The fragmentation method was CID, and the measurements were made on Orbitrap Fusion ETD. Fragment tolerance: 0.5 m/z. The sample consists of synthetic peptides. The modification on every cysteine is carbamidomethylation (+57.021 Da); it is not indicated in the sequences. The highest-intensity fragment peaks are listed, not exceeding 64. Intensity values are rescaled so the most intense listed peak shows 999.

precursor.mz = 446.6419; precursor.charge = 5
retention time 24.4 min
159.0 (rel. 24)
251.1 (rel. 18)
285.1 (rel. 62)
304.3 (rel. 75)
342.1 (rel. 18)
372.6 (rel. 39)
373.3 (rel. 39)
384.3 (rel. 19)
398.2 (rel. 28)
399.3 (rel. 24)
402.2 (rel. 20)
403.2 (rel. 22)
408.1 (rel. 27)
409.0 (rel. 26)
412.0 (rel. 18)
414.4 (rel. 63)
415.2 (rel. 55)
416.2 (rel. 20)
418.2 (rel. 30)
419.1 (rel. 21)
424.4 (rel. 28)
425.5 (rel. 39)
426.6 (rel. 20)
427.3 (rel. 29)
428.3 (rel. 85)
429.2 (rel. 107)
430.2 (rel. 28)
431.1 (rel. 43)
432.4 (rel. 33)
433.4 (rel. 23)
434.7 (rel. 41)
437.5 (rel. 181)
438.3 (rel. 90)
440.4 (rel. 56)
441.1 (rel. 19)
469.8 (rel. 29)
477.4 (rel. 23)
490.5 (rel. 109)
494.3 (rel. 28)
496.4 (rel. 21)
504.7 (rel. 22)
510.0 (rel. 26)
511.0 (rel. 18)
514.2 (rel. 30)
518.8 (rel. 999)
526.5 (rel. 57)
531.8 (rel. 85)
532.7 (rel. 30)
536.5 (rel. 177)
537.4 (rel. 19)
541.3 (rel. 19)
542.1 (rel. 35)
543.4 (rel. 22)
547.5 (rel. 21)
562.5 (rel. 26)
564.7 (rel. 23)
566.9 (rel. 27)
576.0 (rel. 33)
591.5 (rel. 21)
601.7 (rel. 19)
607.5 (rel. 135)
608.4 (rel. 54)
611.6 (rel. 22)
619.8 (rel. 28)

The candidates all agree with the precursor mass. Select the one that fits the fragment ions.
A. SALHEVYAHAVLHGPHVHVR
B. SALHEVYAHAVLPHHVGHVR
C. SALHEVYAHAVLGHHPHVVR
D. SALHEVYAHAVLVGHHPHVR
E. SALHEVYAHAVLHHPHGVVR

The answer is C. Count the b and y ions that match: 17 for A, 15 for B, 22 for C, 14 for D and 18 for E.

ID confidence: very high, 99%
Fragment matches:
ion	m/z
y3	373.3
y5	607.5
y5 isotope	608.4